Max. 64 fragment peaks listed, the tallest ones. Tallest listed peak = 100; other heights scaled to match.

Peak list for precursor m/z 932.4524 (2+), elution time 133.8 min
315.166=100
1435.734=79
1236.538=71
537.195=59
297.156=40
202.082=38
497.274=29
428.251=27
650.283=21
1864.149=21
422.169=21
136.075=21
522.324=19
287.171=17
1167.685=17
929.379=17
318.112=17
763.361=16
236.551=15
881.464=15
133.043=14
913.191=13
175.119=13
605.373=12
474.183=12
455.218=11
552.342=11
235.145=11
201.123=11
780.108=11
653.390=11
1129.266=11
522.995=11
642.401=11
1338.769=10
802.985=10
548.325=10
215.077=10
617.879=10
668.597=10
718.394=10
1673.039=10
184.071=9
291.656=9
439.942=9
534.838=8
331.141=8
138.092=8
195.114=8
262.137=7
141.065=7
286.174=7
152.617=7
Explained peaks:
y2 +DK 262.137
y3 +C[+57.0215] 422.169
y4 +D 537.195
y5 +L 650.283
y6 +L 763.361
y10 1236.538
b2 +[+43.0058]-GT 202.082
b3 +L 315.166
b4 +L 428.251
b2-H2O 184.071
b3-H2O 297.156
b5-H2O 497.274
a3 287.171
internal-LS 201.123
internal-SEQE 474.183
imm(C(cam)) 133.043
Putative peptide: [+43.0058]-GTLLSLSEQELLDC[+57.0215]DK
Confidence in the match: 90%
Alternative assignments: none found
Formula: C77H130N20O31S
Precursor error: -1.6 ppm
Matched intensity: 50%
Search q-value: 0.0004
Measured neutral mass: 1862.890 Da
Stretches of unproven order: G1-T2, S5-L6, S7-E10, D15-K16

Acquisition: The sample was obtained from Rattus norvegicus. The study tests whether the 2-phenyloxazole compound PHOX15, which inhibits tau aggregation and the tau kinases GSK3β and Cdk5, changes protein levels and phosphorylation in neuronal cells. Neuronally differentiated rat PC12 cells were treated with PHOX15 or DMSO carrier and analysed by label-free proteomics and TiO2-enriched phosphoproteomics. Protease for the digest: trypsin. The spectra were recorded on Q Exactive.